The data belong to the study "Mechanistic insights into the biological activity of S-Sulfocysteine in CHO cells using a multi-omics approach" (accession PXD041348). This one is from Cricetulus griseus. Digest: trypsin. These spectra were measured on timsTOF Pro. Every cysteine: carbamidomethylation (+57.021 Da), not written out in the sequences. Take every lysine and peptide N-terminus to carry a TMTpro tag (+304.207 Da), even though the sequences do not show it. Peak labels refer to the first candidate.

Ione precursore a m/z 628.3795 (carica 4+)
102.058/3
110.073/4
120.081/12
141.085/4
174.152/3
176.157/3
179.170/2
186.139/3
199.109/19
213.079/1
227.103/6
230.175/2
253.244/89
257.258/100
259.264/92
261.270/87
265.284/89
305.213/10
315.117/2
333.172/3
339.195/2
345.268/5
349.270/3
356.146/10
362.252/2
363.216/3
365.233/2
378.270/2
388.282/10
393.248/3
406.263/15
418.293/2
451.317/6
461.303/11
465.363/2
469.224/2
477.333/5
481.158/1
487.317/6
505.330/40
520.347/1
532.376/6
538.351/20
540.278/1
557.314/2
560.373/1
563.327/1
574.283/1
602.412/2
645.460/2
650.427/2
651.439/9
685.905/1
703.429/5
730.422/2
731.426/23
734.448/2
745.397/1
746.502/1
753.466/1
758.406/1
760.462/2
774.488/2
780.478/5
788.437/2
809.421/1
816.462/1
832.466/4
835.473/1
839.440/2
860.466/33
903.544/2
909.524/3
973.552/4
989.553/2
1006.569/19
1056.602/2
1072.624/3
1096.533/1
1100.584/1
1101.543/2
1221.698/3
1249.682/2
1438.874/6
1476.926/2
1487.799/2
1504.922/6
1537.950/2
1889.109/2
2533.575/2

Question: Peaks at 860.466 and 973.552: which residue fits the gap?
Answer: The gap comes to 113.086. The residue that fits is leucine or isoleucine (L/I), residue mass 113.084.

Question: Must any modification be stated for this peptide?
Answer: No, nothing to report.

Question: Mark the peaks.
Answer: 451.317 -> y1 +K, 538.351 -> y2 +S, 651.439 -> y3 +L, 780.478 -> y4 +E, 909.524 -> y5 +E, 1006.569 -> y6 +P, 1438.874 -> y7 +K, 1537.950 -> y8 +V, 406.263 -> b1 +T, 505.330 -> b2 +V, 731.426 -> b4 +PE, 860.466 -> b5 +E, 973.552 -> b6 +L, 1072.624 -> b7 +V, 1504.922 -> b8 +K, 520.347 -> y2-H2O, 989.553 -> y6-NH3, 760.462 -> y8-H2O++, 487.317 -> b2-H2O, 378.270 -> a1, 477.333 -> a2, 703.429 -> a4, 1476.926 -> a8, 356.146 -> internal-PEE, 645.460 -> internal-LVK, 305.213 -> cleaved tag

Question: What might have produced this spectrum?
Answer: {"TVPEELVKPEELSK": "99%"}

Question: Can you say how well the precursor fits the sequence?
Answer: The theoretical m/z is 628.3779, which gives an error of +2.5 ppm.

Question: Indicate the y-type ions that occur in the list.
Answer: y1, y2, y3, y4, y5, y6, y7 and y8.

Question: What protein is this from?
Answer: Pre-mRNA-processing factor 19 (Prpf19, A0A9J7JIS8), residues 212 to 225; number of other genes with the same peptide: 1.

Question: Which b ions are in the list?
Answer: b1, b2, b4, b5, b6, b7 and b8.